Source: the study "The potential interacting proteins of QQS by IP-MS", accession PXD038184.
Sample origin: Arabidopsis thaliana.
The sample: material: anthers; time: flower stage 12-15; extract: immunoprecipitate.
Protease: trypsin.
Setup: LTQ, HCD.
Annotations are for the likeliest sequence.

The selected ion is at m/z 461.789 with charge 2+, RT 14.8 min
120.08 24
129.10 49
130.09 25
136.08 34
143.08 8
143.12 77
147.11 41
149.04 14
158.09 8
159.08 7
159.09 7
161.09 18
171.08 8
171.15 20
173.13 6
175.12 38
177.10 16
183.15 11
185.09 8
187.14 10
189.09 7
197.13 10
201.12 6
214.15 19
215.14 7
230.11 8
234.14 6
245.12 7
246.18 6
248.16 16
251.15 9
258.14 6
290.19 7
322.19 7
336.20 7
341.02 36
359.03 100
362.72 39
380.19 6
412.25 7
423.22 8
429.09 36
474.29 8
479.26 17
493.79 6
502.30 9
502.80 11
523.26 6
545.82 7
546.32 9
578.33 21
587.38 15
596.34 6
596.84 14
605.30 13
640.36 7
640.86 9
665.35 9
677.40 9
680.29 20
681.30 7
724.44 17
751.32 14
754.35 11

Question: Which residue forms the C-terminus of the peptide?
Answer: Lysine [K].

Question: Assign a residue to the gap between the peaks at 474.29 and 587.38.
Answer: That is a gap of 113.09, so it matches leucine or isoleucine (L/I) (residue mass 113.08).

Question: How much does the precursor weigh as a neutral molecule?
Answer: 921.563 Da, where the mass equals 2 times (m/z − 1.00728).

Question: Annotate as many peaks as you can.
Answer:
147.11  y1
246.18  y2
474.29  y4
587.38  y5
724.44  y6
362.72  y6^2
412.25  y7^2
336.20  b3
578.33  b5
677.40  b6
129.10  y1-18
130.09  y1-17
171.15  a2
380.19  int. HLE
479.26  int. VHLE

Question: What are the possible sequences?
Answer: VVHLEVVK, probability 99%

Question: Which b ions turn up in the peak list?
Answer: b3, b5 and b6.

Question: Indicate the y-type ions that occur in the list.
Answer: y1, y2, y4, y5, y6 and y7.

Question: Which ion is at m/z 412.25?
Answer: That peak, m/z 412.25, is y7^2: the last 7 residues (VHLEVVK), charge 2+.

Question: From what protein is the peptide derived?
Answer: UDP-glucose:glycoprotein glucosyltransferase (UGGT, Q0WL80), residues 1230 to 1237 (other genes whose proteins hold it: 5).